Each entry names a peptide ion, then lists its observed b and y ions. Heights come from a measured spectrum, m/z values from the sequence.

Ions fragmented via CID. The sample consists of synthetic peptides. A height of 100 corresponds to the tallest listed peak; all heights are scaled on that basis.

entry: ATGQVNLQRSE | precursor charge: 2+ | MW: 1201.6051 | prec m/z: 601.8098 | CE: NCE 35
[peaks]
173.092=1.7 b2
230.114=0.4 b3
235.092=15.7 y2
316.672=0.1 y5²⁺
358.172=11.7 b4
373.693=2.8 y6²⁺
391.194=69.8 y3
423.227=3.6 y7²⁺
457.241=21.2 b5
484.767=26.1 b9²⁺
519.252=88.8 y4
528.283=35.1 b10²⁺
566.291=5.6 y10²⁺
571.283=13.7 b6
632.336=35.1 y5
684.367=17.8 b7
746.379=100.0 y6
812.426=20.0 b8
845.448=47.4 y7
968.527=30.6 b9
973.506=2.9 y8
1030.528=13.8 y9
1055.559=2.0 b10
1131.575=0.1 y10
$$$$

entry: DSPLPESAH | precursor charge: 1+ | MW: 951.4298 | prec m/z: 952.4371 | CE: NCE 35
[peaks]
300.119=0.2 b3
314.146=7.5 y3
413.203=0.7 b4
443.188=0.8 y4
510.256=0.4 b5
540.241=95.5 y5
639.298=2.2 b6
653.325=5.1 y6
726.330=4.9 b7
750.378=55.0 y7
797.368=33.3 b8
837.410=100.0 y8
$$$$

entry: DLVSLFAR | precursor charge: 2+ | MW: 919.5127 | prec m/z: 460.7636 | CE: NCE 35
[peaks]
175.119=2.3 y1
229.118=46.0 b2
246.156=5.3 y2
297.174=0.9 y5²⁺
328.187=42.7 b3
346.708=7.8 y6²⁺
393.224=29.9 y3
403.250=1.0 y7²⁺
415.219=9.5 b4
506.309=13.2 y4
528.303=10.4 b5
593.341=100.0 y5
675.371=4.4 b6
692.409=65.0 y6
746.408=2.6 b7
805.493=0.1 y7
$$$$

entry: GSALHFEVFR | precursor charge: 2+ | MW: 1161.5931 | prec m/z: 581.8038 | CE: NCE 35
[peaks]
175.119=2.3 y1
216.098=4.9 b3
233.624=0.1 b5²⁺
307.158=0.1 b6²⁺
322.187=9.5 y2
329.182=3.2 b4
417.716=73.9 y6²⁺
421.214=20.1 b8²⁺
421.256=20.1 y3
466.241=37.4 b5
474.259=26.5 y7²⁺
494.748=0.3 b9²⁺
509.777=21.0 y8²⁺
550.298=30.1 y4
553.293=6.8 y9²⁺
613.309=13.1 b6
697.367=100.0 y5
742.352=9.8 b7
834.426=83.9 y6
841.420=8.3 b8
947.510=7.9 y7
988.489=6.5 b9
1018.547=1.5 y8
1105.579=0.1 y9
$$$$

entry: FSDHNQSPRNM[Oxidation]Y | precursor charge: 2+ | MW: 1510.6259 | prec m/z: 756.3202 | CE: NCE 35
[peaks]
235.108=1.8 b2
329.117=2.5 y2
350.135=2.8 b3
365.151=0.1 b6²⁺
392.176=0.2 y6²⁺
443.159=3.8 y3
456.206=0.1 y7²⁺
457.194=0.3 b8²⁺
487.194=24.9 b4
513.227=2.1 y8²⁺
535.244=5.7 b9²⁺
581.757=94.9 y9²⁺
592.266=15.4 b10²⁺
599.261=13.0 y4
601.237=36.0 b5
639.270=36.1 y10²⁺
665.783=31.7 b11²⁺
682.786=18.2 y11²⁺
696.313=100.0 y5
729.295=47.3 b6
783.345=80.1 y6
816.327=44.8 b7
911.404=40.6 y7
913.380=2.2 b8
1025.447=58.6 y8
1069.481=6.8 b9
1162.506=3.8 y9
1183.524=3.1 b10
1277.533=1.9 y10
1330.559=0.1 b11
1364.565=0.1 y11
$$$$